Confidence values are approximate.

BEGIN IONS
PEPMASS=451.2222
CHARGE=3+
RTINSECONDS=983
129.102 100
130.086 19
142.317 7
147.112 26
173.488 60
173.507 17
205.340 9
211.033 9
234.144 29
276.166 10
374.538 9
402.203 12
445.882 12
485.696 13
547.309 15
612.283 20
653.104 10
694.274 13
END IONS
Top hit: KGTDC[Carbamidomethyl]DKEALSK (90%)
Modifications: carbamidomethylation on C5
Chemical formula: C54H94N16O22S
Theoretical neutral mass: 1350.6449 Da
Mass error: -0.1 ppm
Bonds covered: 5 of 11
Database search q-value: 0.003
Protein: Caspase-8 (Casp8, O89110)
Residues: 263-274
Taxon: Mus musculus
Fragment annotation:
y_1-H2O: 129.102
y_1-NH3: 130.086
y_1: 147.112
y_2: 234.144
b_4: 402.203
y_5: 547.309
y_11 2+: 612.283

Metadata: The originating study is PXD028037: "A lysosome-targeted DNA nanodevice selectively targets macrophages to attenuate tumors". Taxonomy: Mus musculus. Enzyme: trypsin. Fragmentation was carried out by HCD, with Orbitrap Fusion Lumos as the instrument.